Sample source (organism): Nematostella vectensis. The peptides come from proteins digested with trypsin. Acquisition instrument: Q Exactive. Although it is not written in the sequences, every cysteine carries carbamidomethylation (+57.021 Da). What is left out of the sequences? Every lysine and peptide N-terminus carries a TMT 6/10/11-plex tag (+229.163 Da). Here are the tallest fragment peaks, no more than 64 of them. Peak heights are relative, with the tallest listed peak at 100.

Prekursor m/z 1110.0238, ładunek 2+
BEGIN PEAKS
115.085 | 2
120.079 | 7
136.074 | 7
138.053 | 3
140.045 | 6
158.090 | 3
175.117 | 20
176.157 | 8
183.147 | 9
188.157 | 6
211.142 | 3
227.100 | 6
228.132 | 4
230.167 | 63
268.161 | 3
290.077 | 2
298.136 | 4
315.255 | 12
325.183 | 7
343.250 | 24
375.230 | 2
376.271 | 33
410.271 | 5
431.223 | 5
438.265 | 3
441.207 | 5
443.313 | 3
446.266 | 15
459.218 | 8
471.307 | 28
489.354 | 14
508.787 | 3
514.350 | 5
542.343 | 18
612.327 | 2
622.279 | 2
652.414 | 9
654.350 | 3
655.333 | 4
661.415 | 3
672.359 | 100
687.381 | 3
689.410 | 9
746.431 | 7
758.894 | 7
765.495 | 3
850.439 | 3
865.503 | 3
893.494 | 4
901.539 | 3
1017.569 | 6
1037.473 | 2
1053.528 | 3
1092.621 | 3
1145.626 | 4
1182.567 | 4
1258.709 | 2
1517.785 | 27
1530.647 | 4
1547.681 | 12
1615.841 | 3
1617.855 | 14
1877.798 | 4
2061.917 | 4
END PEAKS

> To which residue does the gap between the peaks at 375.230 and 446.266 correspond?
Taking the difference yields 71.036, in agreement with alanine (A), residue mass 71.037.

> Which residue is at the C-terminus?
R = arginine.

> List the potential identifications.
  LQAFGFCEYSDPEASLR	90%

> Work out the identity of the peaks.
imm(F) = 120.079, imm(Y) = 136.074, y1-NH3 = 158.090, y1 = 175.117, PE internal = 227.100, cleaved tag = 230.167, CE internal = 290.077, PEA internal = 298.136, a1 = 315.255, b1 = 343.250, y3 = 375.230, a2 = 443.313, y4 = 446.266, b2 = 471.307, a3 = 514.350, b3 = 542.343, y6-H2O = 654.350, y6-NH3 = 655.333, a4 = 661.415, y6 = 672.359, b4 = 689.410, b5 = 746.431, a6 = 865.503, b6 = 893.494, y9 = 1037.473, b7 = 1053.528, b8 = 1182.567, y13 = 1530.647, b11 = 1547.681

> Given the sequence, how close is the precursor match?
Expected m/z 1110.0357; deviation -10.7 ppm.

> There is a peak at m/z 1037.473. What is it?
The peak at m/z 1037.473 is the ion y9, which here means the last 9 residues (YSDPEASLR), charge 1+.